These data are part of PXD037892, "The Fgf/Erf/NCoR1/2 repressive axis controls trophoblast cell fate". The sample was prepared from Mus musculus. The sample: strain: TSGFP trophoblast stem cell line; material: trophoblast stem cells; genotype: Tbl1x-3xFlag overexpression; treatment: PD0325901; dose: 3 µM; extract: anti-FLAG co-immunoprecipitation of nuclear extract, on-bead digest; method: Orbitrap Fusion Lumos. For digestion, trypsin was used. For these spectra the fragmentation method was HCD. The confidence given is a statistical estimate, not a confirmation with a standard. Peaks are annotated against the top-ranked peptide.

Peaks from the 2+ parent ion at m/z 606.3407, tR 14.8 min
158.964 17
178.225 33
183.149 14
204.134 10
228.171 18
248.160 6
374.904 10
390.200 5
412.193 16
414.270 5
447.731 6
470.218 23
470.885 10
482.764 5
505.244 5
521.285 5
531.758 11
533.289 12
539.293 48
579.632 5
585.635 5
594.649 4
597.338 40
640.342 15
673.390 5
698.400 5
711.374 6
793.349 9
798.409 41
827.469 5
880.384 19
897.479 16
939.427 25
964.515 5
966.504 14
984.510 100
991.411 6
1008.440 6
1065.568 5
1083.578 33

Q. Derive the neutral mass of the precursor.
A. 1210.667 Da, from (m/z − 1.00728) × 2.

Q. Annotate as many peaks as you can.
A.
248.160 → y2 +TK
539.293 → y5 +PGH
640.342 → y6 +T
711.374 → y7 +A
798.409 → y8 +S
897.479 → y9 +V
984.510 → y10 +S
1083.578 → y11 +V
228.171 → b2 +KV
414.270 → b4 +SV
673.390 → b7 +SAT
827.469 → b9 +PG
964.515 → b10 +H
482.764 → b10++
1065.568 → b11 +T
533.289 → b11++
521.285 → y5-H2O
966.504 → y10-H2O
597.338 → prec-H2O++

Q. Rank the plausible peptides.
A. KVSVSATPGHTK - 99%

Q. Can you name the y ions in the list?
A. y2, y5, y6, y7, y8, y9, y10 and y11.